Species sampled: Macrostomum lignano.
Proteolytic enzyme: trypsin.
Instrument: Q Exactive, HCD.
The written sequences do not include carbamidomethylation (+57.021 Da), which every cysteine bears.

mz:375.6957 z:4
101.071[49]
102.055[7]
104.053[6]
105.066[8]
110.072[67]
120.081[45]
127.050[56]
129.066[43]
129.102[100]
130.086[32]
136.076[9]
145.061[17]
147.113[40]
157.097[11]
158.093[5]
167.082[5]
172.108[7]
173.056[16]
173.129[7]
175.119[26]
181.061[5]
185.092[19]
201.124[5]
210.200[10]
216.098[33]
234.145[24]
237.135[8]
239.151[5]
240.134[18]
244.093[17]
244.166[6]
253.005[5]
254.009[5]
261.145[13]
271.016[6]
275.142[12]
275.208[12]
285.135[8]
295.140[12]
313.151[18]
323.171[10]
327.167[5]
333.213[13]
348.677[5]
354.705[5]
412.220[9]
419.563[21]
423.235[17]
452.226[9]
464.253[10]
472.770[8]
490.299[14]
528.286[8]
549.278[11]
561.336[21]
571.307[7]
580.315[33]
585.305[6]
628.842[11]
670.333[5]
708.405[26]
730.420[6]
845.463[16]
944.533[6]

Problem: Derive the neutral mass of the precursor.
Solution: By the relation M = (m/z − 1.00728) × 4, M is 1498.754 Da.

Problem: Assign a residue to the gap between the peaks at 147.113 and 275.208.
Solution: The residue matching the gap of 128.095 is lysine (K), residue mass 128.095.

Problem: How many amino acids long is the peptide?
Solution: Residue count: 14.

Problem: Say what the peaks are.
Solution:
147.11 y1
275.21 y2
490.30 y4
561.34 y5
708.41 y6
354.71 y6^2
845.46 y7
423.24 y7^2
944.53 y8
472.77 y8^2
580.32 y10^2
628.84 y11^2
419.56 y11^3
129.07 b2
244.09 b3
129.10 y1-H2O
130.09 y1-NH3
464.25 y8-NH3^2
528.29 y9-NH3^2
571.31 y10-H2O^2
101.07 a2
216.10 a3
145.06 int. GD-CO
157.10 int. PS-CO
167.08 int. PS-H2O
173.06 int. GD
185.09 int. PS
237.14 int. VH
285.14 int. HF
295.14 int. PSQ-H2O
313.15 int. PSQ
412.22 int. PSQV
452.23 int. SQVH
549.28 int. PSQVH
110.07 Imm-H
120.08 Imm-F

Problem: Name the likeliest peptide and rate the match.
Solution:
1. AGDPSQVHFASQKK | 99%

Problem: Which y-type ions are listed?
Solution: y1, y2, y4, y5, y6, y7, y8, y10 and y11.